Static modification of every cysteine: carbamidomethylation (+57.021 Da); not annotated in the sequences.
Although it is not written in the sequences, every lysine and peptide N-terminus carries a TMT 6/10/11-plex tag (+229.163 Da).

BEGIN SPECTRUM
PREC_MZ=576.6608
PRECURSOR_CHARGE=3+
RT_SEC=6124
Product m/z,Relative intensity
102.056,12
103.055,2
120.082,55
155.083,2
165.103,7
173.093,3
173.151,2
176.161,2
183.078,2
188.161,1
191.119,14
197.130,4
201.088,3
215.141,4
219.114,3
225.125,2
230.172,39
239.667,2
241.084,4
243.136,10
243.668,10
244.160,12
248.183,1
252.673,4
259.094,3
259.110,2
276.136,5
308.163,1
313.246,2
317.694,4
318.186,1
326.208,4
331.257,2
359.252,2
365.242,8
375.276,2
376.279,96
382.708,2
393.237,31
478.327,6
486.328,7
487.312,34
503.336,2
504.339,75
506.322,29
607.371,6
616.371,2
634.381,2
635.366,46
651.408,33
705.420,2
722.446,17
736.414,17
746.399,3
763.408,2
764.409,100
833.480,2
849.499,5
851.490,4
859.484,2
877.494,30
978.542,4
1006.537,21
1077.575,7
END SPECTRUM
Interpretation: YIEELEAFQK
Assignment confidence: high
Modified residues: only the fixed ones; Elemental formula: C75[13C]8H128N14[15N]2O23; Theoretical neutral mass: 1726.9547 Da; Precursor error: +3.4 ppm; Matched intensity: 94%; Bonds covered: 9 of 9
Ions assigned: 102.06 Imm-E; 120.08 Imm-F; 173.09 int. EA-CO; 183.08 int. EA-H2O; 191.12 int. AF-CO; 201.09 int. EA; 215.14 int. IE-CO; 219.11 int. AF; 225.13 int. IE-H2O; 230.17 cleaved tag; 241.08 int. EE-H2O; 243.14 int. IE; 244.16 y2-NH3++; 252.67 y2++; 259.09 int. EE; 276.14 int. FQ; 317.69 y3-NH3++; 326.21 y3++; 359.25 y1-NH3; 365.24 a1; 376.28 y1; 393.24 b1; 478.33 a2; 486.33 y2-H2O; 487.31 y2-NH3; 504.34 y2; 506.32 b2; 607.37 a3; 634.38 y3-NH3; 635.37 b3; 651.41 y3; 705.42 y4-NH3; 722.45 y4; 736.41 a4; 746.40 b4-H2O; 764.41 b4; 833.48 y5-H2O; 849.50 a5; 851.49 y5; 859.48 b5-H2O; 877.49 b5; 978.54 a6; 1006.54 b6; 1077.58 b7

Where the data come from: Organism of origin: Desulfitobacterium hafniense DCB-2. enzyme=trypsin. Fragmentation: HCD; instrument: Orbitrap Fusion Lumos.